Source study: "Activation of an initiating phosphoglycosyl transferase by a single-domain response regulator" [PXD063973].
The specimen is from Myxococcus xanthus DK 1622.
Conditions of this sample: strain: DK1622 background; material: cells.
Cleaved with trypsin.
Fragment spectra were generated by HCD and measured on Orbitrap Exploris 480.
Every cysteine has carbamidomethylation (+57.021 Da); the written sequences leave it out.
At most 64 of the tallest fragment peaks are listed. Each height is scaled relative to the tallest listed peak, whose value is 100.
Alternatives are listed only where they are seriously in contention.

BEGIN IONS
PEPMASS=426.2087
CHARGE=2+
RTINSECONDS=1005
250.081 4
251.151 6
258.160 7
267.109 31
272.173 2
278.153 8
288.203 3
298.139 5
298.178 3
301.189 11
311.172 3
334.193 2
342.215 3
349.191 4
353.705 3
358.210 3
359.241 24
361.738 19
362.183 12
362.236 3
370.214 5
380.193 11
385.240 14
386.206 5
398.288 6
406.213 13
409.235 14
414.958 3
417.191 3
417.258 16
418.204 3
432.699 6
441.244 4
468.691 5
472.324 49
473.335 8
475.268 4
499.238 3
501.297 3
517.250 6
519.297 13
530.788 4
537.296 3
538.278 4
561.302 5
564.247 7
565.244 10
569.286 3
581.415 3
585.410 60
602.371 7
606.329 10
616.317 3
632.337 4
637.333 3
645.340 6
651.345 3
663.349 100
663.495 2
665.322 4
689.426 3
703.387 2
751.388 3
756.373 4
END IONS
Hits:
#1 GMGSLGAMK | 99%
Modified residues: none
Chemical formula: C34H62N10O11S2
Error: -1.5 ppm
Share of listed intensity explained: 25%
Bond coverage: 6 of 8
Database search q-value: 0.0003
Protein: Inosine-5'-monophosphate dehydrogenase (guaB, Q1D5W4)
Position in protein: 385-393
Observed mass: 850.403 Da
Order taken from the database: G1-M2, M8-K9
Ions assigned:
mz,ion
278.15,y2
349.19,y3
406.21,y4
519.30,y5
606.33,y6
663.35,y7
645.34,y7-H2O